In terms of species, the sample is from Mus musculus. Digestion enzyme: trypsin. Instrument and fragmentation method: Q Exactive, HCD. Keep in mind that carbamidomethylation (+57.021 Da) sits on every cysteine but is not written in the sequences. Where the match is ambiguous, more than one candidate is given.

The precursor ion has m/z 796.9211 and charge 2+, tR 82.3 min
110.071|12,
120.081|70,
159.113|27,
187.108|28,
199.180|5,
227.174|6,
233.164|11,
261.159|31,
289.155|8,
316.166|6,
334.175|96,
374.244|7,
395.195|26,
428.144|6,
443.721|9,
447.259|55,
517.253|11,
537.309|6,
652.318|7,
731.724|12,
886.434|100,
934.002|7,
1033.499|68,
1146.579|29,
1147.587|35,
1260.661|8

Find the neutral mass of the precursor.
Computed: 1591.828 Da. Method: (m/z − 1.00728) × 2.

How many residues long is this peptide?
The peptide is 13 residues long.

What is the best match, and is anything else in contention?
1) SVFLIFPHFCLGR (99%)

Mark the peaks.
{"652.318": "y5", "395.195": "y6++ +H", "886.434": "y7 +P", "443.721": "y7++", "1033.499": "y8 +F", "517.253": "y8++", "1146.579": "y9 +I", "187.108": "b2 +SV", "334.175": "b3 +F", "447.259": "b4 +L", "316.166": "b3-H2O", "159.113": "a2", "199.180": "int(LI-CO)", "227.174": "int(LI)", "233.164": "int(FL-CO)", "261.159": "int(FL)", "374.244": "int(FLI)", "110.071": "Imm-H", "120.081": "Imm-F", "1147.587": "y9 iso1"}

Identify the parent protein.
Phospholipid-transporting ATPase ABCA1 (Abca1, P41233), residues 1805 to 1817.

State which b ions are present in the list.
b2, b3 and b4.

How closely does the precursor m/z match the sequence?
The calculated m/z is 796.9239, so the error is -3.6 ppm.

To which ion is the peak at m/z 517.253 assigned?
Peak m/z 517.253 -> y8++: the last 8 residues (FPHFCLGR), charge 2+.